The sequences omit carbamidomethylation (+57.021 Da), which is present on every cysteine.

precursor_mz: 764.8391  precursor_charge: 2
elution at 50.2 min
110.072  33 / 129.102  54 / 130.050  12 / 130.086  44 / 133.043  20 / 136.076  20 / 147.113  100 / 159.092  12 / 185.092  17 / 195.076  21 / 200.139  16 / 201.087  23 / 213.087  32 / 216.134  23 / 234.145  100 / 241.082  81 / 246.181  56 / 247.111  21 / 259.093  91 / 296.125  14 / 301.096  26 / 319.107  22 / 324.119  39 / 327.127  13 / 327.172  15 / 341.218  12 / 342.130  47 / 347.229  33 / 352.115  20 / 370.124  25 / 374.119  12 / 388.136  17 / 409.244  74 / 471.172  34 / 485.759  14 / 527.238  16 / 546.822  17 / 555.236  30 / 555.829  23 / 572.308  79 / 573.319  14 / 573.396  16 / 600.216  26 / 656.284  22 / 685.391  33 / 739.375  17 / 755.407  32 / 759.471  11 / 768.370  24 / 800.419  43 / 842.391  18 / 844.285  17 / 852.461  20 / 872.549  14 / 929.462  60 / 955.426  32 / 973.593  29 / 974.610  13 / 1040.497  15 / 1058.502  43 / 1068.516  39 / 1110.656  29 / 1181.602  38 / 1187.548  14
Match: [Gln->pyro-Glu]-QTEEEEDIYYVK
How sure: 0.99
Modified residues: cyclisation to pyroglutamate on the N-terminus
Explained intensity: 55%
Bond coverage: 10 of 11
Species: Psylliodes chrysocephalus
Stretches of unproven order: Q1-T2
What each peak is: 147.113 -> y1, 246.181 -> y2, 409.244 -> y3, 572.308 -> y4, 685.391 -> y5, 800.419 -> y6, 929.462 -> y7, 1058.502 -> y8, 1187.548 -> y9, 213.087 -> b2, 342.130 -> b3, 471.172 -> b4, 600.216 -> b5, 844.285 -> b7, 129.102 -> y1-H2O, 130.086 -> y1-NH3, 1040.497 -> y8-H2O, 195.076 -> b2-H2O, 324.119 -> b3-H2O, 185.092 -> a2, 241.082 -> internal EE-H2O, 259.093 -> internal EE, 370.124 -> internal EEE-H2O, 374.119 -> internal EED, 388.136 -> internal EEE, 136.076 -> imm(Y)
Probable second peptide in the scan: ASCVHTLADLLISK (2+), giving 234.145 -> y2, 319.107 -> b3, 347.229 -> y3, 555.236 -> b5, 573.396 -> y5, 656.284 -> b6, 872.549 -> y8, 955.426 -> b9, 973.593 -> y9, 1068.516 -> b10, 1110.656 -> y10, 1181.602 -> b11

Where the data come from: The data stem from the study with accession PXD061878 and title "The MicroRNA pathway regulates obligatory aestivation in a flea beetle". Sample from Psylliodes chrysocephalus. Sample details: material: whole body, adult females (pool of 4). The digestion used trypsin. Mass spectrometer Q Exactive, fragmentation HCD.